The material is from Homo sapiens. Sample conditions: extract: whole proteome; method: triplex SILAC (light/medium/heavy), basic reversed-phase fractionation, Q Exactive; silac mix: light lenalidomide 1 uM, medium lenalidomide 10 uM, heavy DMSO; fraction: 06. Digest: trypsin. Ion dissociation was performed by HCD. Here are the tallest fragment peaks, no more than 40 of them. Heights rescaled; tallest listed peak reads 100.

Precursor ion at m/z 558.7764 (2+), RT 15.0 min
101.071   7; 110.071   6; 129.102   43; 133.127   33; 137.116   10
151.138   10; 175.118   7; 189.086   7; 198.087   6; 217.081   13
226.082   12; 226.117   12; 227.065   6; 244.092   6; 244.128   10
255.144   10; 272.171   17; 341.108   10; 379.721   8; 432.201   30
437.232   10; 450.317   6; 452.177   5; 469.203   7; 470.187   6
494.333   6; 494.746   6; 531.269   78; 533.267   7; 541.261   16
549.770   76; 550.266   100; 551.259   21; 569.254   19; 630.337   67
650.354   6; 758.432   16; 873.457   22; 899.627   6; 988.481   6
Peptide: QDDKVVC[Carbamidomethyl]PR - 0.99
Mods: carbamidomethylation on C7; Chemical formula: C45H77N15O16S; Calculated mass: 1115.5393 Da; Mass error: -1.0 ppm; Cleavages seen: 8 of 8; Species: Homo sapiens; Measured neutral mass: 1115.538 Da
Fragment ions:
101.071   7 a1; 110.071   6 unassigned; 129.102   43 unassigned; 133.127   33 unassigned; 137.116   10 unassigned
151.138   10 unassigned; 175.118   7 y1; 189.086   7 unassigned; 198.087   6 unassigned; 217.081   13 unassigned
226.082   12 b2-H2O; 226.117   12 unassigned; 227.065   6 b2-NH3; 244.092   6 b2; 244.128   10 DK internal
255.144   10 y2-NH3; 272.171   17 y2; 341.108   10 b3-H2O; 379.721   8 y6^2; 432.201   30 y3
437.232   10 y7^2; 450.317   6 unassigned; 452.177   5 unassigned; 469.203   7 b4-H2O; 470.187   6 b4-NH3
494.333   6 unassigned; 494.746   6 y8^2; 531.269   78 y4; 533.267   7 unassigned; 541.261   16 unassigned
549.770   76 parent-H2O^2; 550.266   100 parent-NH3^2; 551.259   21 unassigned; 569.254   19 b5-NH3; 630.337   67 y5
650.354   6 unassigned; 758.432   16 y6; 873.457   22 y7; 899.627   6 unassigned; 988.481   6 y8